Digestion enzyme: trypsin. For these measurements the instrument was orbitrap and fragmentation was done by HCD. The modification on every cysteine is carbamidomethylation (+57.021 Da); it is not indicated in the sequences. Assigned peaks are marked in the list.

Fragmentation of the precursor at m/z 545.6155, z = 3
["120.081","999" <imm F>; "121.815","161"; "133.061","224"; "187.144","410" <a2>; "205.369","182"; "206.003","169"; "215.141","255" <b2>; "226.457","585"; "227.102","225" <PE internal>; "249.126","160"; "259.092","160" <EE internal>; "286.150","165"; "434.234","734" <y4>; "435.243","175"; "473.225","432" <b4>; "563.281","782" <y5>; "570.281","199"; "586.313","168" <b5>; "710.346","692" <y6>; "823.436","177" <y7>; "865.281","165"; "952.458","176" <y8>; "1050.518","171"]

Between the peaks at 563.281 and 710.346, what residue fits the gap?
A residue mass of 147.068, that of phenylalanine (F), matches the observed gap of 147.065.

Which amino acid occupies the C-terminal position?
That is arginine (R).

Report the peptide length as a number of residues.
14 residues in total.

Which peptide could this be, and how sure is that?
1) TLEEIPELFESATR (near certain, 99%)

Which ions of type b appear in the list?
b2, b4 and b5.

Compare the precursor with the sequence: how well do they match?
By calculation the m/z is 545.6139, which means an error of +2.9 ppm.

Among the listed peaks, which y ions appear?
y4, y5, y6, y7 and y8.